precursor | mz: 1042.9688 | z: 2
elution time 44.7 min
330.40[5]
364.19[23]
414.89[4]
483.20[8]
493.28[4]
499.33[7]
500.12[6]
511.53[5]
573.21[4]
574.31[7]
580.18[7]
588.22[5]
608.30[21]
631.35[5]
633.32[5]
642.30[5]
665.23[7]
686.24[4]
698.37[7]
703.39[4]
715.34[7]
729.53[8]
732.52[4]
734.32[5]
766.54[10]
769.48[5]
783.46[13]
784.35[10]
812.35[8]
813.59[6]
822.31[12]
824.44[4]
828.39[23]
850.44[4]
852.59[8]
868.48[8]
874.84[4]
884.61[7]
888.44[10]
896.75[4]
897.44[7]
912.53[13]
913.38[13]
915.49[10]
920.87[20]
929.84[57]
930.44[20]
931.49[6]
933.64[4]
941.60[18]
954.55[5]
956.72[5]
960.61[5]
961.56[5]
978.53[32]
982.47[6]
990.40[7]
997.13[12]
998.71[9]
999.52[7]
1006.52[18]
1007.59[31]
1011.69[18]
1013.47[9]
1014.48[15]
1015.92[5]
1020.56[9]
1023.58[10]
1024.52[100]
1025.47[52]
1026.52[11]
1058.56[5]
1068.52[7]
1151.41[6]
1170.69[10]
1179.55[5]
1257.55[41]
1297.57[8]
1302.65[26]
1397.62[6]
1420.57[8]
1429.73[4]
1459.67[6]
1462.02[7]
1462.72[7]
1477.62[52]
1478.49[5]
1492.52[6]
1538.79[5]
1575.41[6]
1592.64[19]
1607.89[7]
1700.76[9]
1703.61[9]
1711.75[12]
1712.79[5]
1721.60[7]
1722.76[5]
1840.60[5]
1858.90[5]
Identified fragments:
364.19,b_3+
493.28,b_4+
608.30,b_5+
665.23,b_6+
783.46,y_5+
828.39,b_7+
888.44,b_14++
897.44,b_8-H2O+
912.53,y_6+
915.49,b_8+
920.87,y_14-H2O++
929.84,y_14++
1024.52,y_7-NH3+
1025.47,y_7-NH3+ M+1
1170.69,y_8+
1257.55,y_9+
1302.65,b_11+
1420.57,y_10+
1459.67,y_11-H2O+
1462.72,b_12+
1477.62,y_11+
1478.49,y_11+ M+1
1592.64,y_12+
1703.61,y_13-H2O+
1721.60,y_13+
1722.76,y_13+ M+1
1858.90,y_14+
Possible sequences:
- IIHEDGYSEEEC[Carbamidomethyl]K[Carbamidomethyl]QYK (more likely than not)
- IIHEDGYSEEEC[Carbamidomethyl]KQYK[Carbamidomethyl] (less likely)
Organism: Canis lupus
Observed mass: 2083.923 Da

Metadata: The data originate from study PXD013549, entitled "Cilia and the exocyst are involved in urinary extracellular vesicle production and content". The sample was sourced from Canis lupus familiaris. Experimental condition: strain: MDCK; material: extracellular vesicles from conditioned medium; medium: MEM with 5% exosome-depleted FBS; extract: ultracentrifugation pellet, tryptic digest. Proteolytic enzyme: trypsin. MS instrument: LTQ Orbitrap Elite. Fragments were measured at unit resolution, so match them within 0.5 m/z.